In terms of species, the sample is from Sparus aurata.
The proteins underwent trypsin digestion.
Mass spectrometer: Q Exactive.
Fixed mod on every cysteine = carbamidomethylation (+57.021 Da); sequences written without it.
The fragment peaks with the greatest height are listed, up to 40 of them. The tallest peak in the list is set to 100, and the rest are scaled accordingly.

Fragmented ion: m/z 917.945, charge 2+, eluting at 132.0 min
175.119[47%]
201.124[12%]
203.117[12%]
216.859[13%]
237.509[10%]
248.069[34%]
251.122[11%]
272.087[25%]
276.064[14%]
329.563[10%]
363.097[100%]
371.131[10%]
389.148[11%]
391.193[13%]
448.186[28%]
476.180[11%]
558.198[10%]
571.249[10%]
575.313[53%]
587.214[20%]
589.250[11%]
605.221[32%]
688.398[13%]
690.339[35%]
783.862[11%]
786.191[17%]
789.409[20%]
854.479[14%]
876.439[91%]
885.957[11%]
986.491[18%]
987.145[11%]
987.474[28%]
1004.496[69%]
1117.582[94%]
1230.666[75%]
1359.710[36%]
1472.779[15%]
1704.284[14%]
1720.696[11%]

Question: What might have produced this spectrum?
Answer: SCDIELLQSVDALTDR [secure, 99%]

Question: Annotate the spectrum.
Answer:
b3: 363.097
y10: 1117.582
y8: 876.439
y11: 1230.666
y9: 1004.496
y5: 575.313
y1: 175.119
y12: 1359.710
y6: 690.339
b2: 248.069
b5: 605.221
a4: 448.186
y9-NH3: 987.474
y7: 789.409
b5-H2O: 587.214
y9-H2O: 986.491
y13: 1472.779
internal-CD: 276.064
y3: 391.193
b4: 476.180
internal-CDI: 389.148

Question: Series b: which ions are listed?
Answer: b2, b3, b4 and b5.